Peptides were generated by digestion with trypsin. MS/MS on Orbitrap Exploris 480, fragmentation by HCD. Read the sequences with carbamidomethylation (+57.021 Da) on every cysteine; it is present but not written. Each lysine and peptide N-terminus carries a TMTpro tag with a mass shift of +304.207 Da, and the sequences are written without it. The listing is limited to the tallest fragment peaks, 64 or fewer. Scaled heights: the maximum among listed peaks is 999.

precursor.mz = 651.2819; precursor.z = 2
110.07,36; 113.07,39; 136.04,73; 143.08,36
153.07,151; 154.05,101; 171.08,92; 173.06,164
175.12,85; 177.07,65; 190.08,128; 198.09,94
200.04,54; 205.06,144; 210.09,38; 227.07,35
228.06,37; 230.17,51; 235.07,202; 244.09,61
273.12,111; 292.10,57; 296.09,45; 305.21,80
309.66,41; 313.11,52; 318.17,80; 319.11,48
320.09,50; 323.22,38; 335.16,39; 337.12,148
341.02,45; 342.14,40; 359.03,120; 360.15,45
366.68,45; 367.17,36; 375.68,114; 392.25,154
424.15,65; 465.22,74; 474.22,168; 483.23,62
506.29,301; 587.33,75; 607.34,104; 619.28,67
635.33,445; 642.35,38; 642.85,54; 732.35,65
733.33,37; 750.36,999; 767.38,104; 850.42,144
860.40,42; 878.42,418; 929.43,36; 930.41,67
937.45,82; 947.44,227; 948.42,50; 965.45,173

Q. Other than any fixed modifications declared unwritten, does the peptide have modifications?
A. Yes, the peptide has oxidation on M7.

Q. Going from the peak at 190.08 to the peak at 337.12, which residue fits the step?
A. The difference is 147.04, which corresponds to methionine (M) with oxidation, residue mass 147.04.

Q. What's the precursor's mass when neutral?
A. 1300.549 Da [(m/z − 1.00728) × 2].

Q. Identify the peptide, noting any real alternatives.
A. SNEDQSM(ox)GN (99%)

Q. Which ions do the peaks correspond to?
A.
190.08  y2
337.12  y3
424.15  y4
392.25  b1
506.29  b2
635.33  b3
750.36  b4
878.42  b5
965.45  b6
173.06  y2-NH3
273.12  y3-CH4SO
319.11  y3-H2O
320.09  y3-NH3
360.15  y4-CH4SO
732.35  b4-H2O
733.33  b4-NH3
860.40  b5-H2O
947.44  b6-H2O
948.42  b6-NH3
607.34  a3
850.42  a5
937.45  a6
619.28  p-CH4SO^2
177.07  int. M(ox)G-CO
205.06  int. M(ox)G
235.07  int. SM(ox)
244.09  int. NE
292.10  int. SM(ox)G
305.21  cleaved tag